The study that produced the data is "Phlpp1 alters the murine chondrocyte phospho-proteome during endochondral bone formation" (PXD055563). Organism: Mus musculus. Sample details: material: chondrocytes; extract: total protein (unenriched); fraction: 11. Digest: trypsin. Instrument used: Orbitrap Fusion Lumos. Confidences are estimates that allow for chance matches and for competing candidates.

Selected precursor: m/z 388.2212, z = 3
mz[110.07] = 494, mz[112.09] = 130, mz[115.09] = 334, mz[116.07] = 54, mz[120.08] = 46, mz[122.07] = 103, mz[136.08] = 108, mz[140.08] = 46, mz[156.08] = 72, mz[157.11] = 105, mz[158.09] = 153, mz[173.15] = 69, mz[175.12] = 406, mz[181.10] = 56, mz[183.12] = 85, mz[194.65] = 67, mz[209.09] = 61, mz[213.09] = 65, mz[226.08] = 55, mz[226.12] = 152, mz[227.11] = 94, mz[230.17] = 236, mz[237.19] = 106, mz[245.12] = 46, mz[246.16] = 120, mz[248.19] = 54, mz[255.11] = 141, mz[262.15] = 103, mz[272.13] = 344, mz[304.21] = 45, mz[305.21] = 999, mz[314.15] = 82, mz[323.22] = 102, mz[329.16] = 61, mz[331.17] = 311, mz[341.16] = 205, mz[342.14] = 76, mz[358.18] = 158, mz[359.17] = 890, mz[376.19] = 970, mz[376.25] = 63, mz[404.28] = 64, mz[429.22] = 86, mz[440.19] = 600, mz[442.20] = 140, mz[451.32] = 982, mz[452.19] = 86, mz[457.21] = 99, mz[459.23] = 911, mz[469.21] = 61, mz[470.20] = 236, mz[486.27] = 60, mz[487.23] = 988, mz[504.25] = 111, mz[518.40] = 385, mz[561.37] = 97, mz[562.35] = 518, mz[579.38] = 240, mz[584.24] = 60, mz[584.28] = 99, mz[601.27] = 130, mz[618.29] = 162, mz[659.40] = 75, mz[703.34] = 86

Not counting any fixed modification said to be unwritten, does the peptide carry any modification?
Yes, the following: a TMTpro tag on K7.

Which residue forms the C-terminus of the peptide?
Residue: lysine (K).

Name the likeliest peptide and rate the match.
1) RDSQPQK(tmtpro): 99%

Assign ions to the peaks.
m/z 112.09: imm R-NH3
m/z 255.11: b2-NH3
m/z 272.13: b2
m/z 305.21: intact tag
m/z 331.17: a3
m/z 341.16: b3-H2O
m/z 342.14: b3-NH3
m/z 359.17: b3
m/z 451.32: y1
m/z 459.23: a4
m/z 469.21: b4-H2O
m/z 470.20: b4-NH3
m/z 487.23: b4
m/z 561.37: y2-H2O
m/z 562.35: y2-NH3
m/z 579.38: y2
m/z 584.28: b5
m/z 659.40: y3-NH3

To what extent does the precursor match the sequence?
m/z (calc) = 388.2215; error = -0.8 ppm.

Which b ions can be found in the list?
b2, b3, b4 and b5.

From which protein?
KRR1 small subunit processome component homolog (Krr1, Q8BGA5), residues 15 to 21.